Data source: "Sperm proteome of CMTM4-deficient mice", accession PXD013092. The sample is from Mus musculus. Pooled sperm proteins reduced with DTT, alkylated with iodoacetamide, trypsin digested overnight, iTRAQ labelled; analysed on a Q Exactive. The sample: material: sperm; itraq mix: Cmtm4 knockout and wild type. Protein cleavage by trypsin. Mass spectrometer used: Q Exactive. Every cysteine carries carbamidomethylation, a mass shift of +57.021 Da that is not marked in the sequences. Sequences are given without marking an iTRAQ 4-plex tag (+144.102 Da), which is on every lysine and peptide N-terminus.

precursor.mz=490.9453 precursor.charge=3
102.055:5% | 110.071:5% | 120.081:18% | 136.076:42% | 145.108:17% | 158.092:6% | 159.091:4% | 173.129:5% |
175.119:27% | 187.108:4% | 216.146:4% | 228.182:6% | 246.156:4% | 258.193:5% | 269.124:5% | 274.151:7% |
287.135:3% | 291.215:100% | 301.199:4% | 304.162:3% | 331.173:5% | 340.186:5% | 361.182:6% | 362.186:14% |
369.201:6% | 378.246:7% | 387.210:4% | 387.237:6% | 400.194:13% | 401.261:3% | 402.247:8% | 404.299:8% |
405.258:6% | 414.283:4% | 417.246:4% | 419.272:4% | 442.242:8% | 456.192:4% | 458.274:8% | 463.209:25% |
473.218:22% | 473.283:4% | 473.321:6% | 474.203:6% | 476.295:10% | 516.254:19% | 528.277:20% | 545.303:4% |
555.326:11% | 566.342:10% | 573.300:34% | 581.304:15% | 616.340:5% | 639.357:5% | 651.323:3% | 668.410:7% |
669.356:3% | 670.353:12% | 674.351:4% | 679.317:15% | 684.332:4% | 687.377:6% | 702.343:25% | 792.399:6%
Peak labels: y1 +K at 291.22, y2 +Q at 419.27, y3 +F at 566.34, b1 +A at 216.15, b3 +GN at 387.21, b4 +E at 516.25, b5 +Y at 679.32, b6 +L at 792.40, y2-H2O at 401.26, y2-NH3 at 402.25, b3-H2O at 369.20, a5 at 651.32, imm. E at 102.06, imm. F at 120.08, imm. Y at 136.08, tag ion at 145.11
Interpretation: AGNEYLIFQK, firm
Modifications: only the fixed ones; Monoisotopic mass: 1469.8122 Da; Mass error: +1.3 ppm; Explained intensity: 39%